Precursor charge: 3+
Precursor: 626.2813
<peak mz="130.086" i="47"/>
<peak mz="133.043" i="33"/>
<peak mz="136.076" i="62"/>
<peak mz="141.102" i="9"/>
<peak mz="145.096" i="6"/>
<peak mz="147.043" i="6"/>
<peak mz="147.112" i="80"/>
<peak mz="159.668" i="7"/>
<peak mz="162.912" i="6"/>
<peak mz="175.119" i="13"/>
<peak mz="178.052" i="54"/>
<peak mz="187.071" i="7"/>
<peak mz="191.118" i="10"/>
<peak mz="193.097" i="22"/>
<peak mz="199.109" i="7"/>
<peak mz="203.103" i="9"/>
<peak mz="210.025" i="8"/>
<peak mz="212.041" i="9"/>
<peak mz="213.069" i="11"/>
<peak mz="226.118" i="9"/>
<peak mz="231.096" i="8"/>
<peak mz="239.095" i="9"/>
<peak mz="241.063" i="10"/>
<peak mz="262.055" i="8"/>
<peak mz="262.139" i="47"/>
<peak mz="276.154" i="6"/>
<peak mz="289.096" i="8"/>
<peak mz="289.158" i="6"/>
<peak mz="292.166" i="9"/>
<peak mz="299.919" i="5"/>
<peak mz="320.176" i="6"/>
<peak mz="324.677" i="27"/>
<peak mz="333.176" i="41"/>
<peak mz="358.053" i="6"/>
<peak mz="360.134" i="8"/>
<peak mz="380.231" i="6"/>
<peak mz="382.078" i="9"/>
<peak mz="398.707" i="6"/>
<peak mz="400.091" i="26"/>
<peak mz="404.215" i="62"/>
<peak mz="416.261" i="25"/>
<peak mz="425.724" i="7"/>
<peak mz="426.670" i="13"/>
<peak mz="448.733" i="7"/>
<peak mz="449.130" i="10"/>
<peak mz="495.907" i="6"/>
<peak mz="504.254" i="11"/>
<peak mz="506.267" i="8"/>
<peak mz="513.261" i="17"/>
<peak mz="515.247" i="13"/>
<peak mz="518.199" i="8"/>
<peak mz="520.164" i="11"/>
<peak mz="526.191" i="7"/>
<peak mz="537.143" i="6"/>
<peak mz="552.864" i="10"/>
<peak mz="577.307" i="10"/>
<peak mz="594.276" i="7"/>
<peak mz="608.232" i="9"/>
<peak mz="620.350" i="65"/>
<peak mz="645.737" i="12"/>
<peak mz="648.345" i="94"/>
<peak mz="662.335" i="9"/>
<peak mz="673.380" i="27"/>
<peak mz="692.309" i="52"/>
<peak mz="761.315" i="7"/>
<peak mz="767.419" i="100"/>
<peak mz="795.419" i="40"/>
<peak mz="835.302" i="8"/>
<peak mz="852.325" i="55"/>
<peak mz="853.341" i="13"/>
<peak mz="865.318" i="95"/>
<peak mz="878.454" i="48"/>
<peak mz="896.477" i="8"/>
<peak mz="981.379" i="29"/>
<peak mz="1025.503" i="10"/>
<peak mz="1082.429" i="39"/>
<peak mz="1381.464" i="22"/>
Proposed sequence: RYK[Carboxymethyl]AAFTEC[Carbamidomethyl]C[Carbamidomethyl]QAADK (moderate, 70%); else other (very weak, 30%)
Precursor neutral mass: 1875.822 Da
Labelled peaks:
130.086  y1-NH3
133.043  immonium C(cam)
136.076  immonium Y
147.112  y1
187.071  int(AD)
203.103  int(TE-CO)
231.096  int(TE)
262.139  y2
289.096  int(C[Carbamidomethyl]Q)
289.158  b4++
320.176  b2
324.677  b5++
333.176  y3
360.134  int(C[Carbamidomethyl]QA)
404.215  y4
426.670  y7++
448.733  b7++
449.130  int(C[Carbamidomethyl]C[Carbamidomethyl]Q)
504.254  b8-H2O++
506.267  b3
513.261  b8++
515.247  y5-NH3
520.164  int(C[Carbamidomethyl]C[Carbamidomethyl]QA)
577.307  b4
620.350  a5
648.345  b5
692.309  y6
767.419  a6
795.419  b6
835.302  y7-NH3
852.325  y7
878.454  b7-H2O
896.477  b7
981.379  y8
1025.503  b8
1082.429  y9

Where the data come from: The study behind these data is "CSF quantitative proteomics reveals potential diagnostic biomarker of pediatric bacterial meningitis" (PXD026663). The biological material was derived from Homo sapiens. Experimental condition: material: cerebrospinal fluid. Digestion protease: trypsin. Which instrument? Q Exactive. Where isotope peaks gave a fragment's charge, it was converted to its singly charged m/z.